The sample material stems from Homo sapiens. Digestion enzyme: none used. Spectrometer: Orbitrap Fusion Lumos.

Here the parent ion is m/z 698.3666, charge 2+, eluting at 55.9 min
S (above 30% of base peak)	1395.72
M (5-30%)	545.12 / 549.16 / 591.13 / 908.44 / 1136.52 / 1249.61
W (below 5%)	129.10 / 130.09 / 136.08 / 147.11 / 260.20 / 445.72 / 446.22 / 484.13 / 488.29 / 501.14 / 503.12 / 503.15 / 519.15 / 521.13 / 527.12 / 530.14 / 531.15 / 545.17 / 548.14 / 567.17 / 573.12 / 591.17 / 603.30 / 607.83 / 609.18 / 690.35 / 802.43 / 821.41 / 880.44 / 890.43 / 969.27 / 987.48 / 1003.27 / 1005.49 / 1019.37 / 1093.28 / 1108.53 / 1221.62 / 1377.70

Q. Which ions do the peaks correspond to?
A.
  129.10 y1-18
  130.09 y1-17
  147.11 y1
  260.20 y2
  445.72 b8-18^2
  488.29 y4
  603.30 b5
  821.41 b7
  880.44 a8
  890.43 b8-18
  908.44 b8
  987.48 b9-18
  1005.49 b9
  1108.53 a10
  1136.52 b10
  1221.62 y11-18
  1249.61 b11
  1395.72 precursor

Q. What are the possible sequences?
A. RQGNFFASPMLK
Match confidence: 99%
Alternative assignments: none close

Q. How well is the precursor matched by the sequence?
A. m/z calculated: 698.3637. Resulting error: +4.1 ppm.